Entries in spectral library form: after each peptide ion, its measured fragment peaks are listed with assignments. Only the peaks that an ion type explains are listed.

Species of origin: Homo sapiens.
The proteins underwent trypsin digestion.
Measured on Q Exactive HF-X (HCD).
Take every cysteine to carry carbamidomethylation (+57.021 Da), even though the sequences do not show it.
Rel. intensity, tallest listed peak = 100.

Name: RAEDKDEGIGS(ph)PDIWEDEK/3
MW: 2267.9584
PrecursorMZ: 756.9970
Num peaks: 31
258.145 27 y_2-H2O
276.155 30 y_2
357.188 9 b_3
358.172 16 b_6^2
391.183 22 y_3
422.691 11 b_7^2
451.205 12 b_8^2
472.214 26 b_4
507.744 11 b_9^2
520.222 16 y_4
570.768 30 b_11-H3PO4^2
579.261 19 y_10-H3PO4^2
600.314 14 b_5
676.808 25 b_13-H3PO4^2
706.305 35 y_5
715.340 25 b_6
724.336 100 precursor-H3PO4^3
725.796 9 b_13^2
733.351 15 b_14-H3PO4^2
819.388 24 y_6
844.379 14 b_7
901.404 17 b_8
934.412 9 y_7
948.430 16 b_17-H3PO4^2
1014.487 25 b_9
1031.469 67 y_8
1100.496 10 y_9-H3PO4
1140.523 16 b_11-H3PO4
1157.511 56 y_10-H3PO4
1255.493 10 y_10
1327.611 8 y_12-H3PO4
Reliability: firm